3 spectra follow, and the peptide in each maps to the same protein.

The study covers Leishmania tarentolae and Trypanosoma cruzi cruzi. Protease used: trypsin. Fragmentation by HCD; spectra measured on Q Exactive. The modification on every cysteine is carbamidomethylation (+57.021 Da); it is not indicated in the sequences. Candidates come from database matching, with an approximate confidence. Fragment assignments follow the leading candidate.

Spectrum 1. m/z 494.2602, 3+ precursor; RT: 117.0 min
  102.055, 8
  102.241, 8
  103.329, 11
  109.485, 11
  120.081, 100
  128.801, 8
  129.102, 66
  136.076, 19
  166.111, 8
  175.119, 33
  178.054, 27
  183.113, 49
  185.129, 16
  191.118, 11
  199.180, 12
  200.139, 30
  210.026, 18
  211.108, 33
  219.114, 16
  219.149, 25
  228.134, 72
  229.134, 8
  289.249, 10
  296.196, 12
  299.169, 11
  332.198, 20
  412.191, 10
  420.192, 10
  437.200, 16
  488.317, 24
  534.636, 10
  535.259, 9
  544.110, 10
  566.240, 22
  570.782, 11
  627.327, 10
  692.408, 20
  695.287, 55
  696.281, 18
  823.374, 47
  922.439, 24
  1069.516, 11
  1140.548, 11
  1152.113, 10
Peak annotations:
mz,ion
175.119,y1 +R
437.200,y3 +MM
566.240,y4 +E
695.287,y5 +E
823.374,y6 +K
412.191,y6^2
922.439,y7 +V
1069.516,y8 +F
535.259,y8^2
1140.548,y9 +A
570.782,y9^2
627.327,y10^2 +L
228.134,b2 +LN
211.108,b2-NH3
200.139,a2
185.129,int(LA)
191.118,int(AF-CO)
219.114,int(AF)
299.169,int(NLA)
332.198,int(LAF)
102.055,E immonium
120.081,F immonium
Best match: LNLAFVKEEMMR
Confidence: 0.99

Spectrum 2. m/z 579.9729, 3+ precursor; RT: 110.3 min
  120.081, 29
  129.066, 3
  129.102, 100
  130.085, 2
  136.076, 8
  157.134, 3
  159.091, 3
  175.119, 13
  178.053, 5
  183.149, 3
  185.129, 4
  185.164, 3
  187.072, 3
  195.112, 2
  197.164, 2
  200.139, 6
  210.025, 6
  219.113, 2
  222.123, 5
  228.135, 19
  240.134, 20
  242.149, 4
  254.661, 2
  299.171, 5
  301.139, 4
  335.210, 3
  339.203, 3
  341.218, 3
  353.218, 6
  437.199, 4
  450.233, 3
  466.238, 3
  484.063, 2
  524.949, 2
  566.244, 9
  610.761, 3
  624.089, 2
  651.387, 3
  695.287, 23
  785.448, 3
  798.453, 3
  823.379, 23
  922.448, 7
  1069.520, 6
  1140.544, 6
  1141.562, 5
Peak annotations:
mz,ion
175.119,y1 +R
437.199,y3 +MM
566.244,y4 +E
695.287,y5 +E
823.379,y6 +K
922.448,y7 +V
1069.520,y8 +F
1140.544,y9 +A
240.134,b2-H2O
353.218,b3-H2O
651.387,b6-H2O
798.453,b7-H2O
157.134,int(LA-CO)
185.129,int(LA)
200.139,int(LN-CO)
219.113,int(AF)
228.135,int(LN)
299.171,int(NLA)
341.218,int(LNL)
120.081,F immonium
Best match: EKLNLAFVKEEMMR
Confidence: 0.99

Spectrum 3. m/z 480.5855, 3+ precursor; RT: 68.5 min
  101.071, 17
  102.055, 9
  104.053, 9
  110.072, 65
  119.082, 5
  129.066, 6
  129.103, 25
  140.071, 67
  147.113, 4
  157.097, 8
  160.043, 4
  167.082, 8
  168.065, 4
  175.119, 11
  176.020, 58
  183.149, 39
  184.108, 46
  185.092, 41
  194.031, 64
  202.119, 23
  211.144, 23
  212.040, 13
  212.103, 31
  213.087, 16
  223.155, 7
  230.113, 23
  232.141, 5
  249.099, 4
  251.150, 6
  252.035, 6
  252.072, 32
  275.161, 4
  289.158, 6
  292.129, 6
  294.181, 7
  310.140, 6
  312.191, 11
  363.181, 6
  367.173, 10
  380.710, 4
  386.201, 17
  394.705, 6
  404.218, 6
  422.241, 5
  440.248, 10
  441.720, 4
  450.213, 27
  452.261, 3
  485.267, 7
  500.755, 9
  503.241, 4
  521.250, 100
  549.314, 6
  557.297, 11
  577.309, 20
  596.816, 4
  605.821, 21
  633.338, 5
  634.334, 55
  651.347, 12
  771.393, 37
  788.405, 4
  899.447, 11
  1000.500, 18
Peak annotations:
mz,ion
175.119,y1 +R
232.141,y2 +G
363.181,y3 +M
450.213,y4 +S
521.250,y5 +A
634.334,y6 +I
771.393,y7 +H
386.201,y7^2
899.447,y8 +Q
1000.500,y9 +T
500.755,y9^2
557.297,y10^2 +L
605.821,y11^2 +P
404.218,y11^3
230.113,b2 +QT
440.248,b4 +PL
503.241,y5-H2O
441.720,y8-NH3^2
596.816,y11-H2O^2
212.103,b2-H2O
213.087,b2-NH3
310.140,b3-NH3
422.241,b4-H2O
651.347,b6-H2O
788.405,b7-H2O
394.705,b7-H2O^2
101.071,a1
202.119,a2
183.149,int(PL-CO)
211.144,int(PL)
223.155,int(HI-CO)
251.150,int(HI)
294.181,int(TPL-H2O)
312.191,int(TPL)
367.173,int(TQH)
577.309,int(PLTQH)
104.053,M immonium
110.072,H immonium
Best match: QTPLTQHIASMGR
Confidence: 0.99

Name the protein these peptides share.
Uncharacterized protein (LtaPh_3215351, A0A640KQ23, Leishmania tarentolae).

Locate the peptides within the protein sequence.
EKLNLAFVKEEMMR (34-47), LNLAFVKEEMMR (36-47), QTPLTQHIASMGR (92-104).

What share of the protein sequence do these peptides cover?
In residues: 27 of 147, or 18%.